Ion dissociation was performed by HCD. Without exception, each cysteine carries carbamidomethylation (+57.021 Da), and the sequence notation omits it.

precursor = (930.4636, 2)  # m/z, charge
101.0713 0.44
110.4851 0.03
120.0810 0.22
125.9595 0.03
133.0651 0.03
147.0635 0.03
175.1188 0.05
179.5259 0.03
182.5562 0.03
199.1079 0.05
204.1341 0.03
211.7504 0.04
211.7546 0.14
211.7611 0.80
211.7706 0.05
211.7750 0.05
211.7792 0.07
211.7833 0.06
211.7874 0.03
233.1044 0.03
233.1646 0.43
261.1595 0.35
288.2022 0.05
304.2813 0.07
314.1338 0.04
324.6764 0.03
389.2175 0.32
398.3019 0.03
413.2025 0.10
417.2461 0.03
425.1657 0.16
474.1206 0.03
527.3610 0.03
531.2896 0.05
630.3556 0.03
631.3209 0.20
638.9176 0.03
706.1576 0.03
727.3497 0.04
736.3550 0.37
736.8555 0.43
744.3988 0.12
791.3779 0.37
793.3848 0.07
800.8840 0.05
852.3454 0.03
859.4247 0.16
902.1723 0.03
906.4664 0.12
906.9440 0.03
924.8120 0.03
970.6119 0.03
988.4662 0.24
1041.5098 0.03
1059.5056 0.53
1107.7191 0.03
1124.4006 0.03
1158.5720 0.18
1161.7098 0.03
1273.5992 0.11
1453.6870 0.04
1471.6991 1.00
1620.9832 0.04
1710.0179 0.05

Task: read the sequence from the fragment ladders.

Precursor at m/z 930.4636 and 2+, hence neutral mass 1858.913 Da.

y series, read from the C-terminus, starting from water plus a proton (19.018):
y1 175.1188: +156.1010 = R
y2 288.2022: +113.0834 = L/I
y3 417.2461: +129.0439 = E
y4 531.2896: +114.0435 = N
y5 630.3556: +99.0660 = V
y6 744.3988: +114.0432 = N
y7 859.4247: +115.0259 = D
y8 988.4662: +129.0415 = E
y9 1059.5056: +71.0394 = A
y10 1158.5720: +99.0664 = V
y11 1273.5992: +115.0272 = D
y13 1471.6991: +198.0999 = a gap that may be P + T (this step gives no order)
What remains between the final y ion and the whole peptide (MH+)? 388.22 = a gap, not read here

b ladder as read from the N-terminus, with a proton (1.007) as the base:
b2 261.1595: +260.1522 = a gap that may be F + L/I (this step gives no order)
b3 389.2175: +128.0580 = Q

Combined: (260.1522 Da)Q(198.0999 Da)DVAEDNVNELR. These steps give only the mass of each gap. I and L are not distinguished.

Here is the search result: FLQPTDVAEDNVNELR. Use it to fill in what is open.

FL accounts for the 260.1522 gap (calc. 260.152).
PT accounts for the 198.0999 gap (calc. 198.100).
Whole peptide: calculated 1858.906 Da, measured 1858.913.

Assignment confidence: 99%
Peak assignments: 101.0713 is imm. Q | 120.0810 is imm. F | 175.1188 is y1+ | 199.1079 is int. PT | 233.1646 is a2+ | 261.1595 is b2+ | 288.2022 is y2+ | 314.1338 is int. PTD | 389.2175 is b3+ | 413.2025 is int. PTDV | 417.2461 is y3+ | 531.2896 is y4+ | 630.3556 is y5+ | 727.3497 is y13-H2O++ | 736.3550 is y13++ | 736.8555 is y13++ M+1 | 744.3988 is y6+ | 791.3779 is y14-H2O++ | 859.4247 is y7+ | 988.4662 is y8+ | 1059.5056 is y9+ | 1158.5720 is y10+ | 1273.5992 is y11+ | 1453.6870 is y13-H2O+ | 1471.6991 is y13+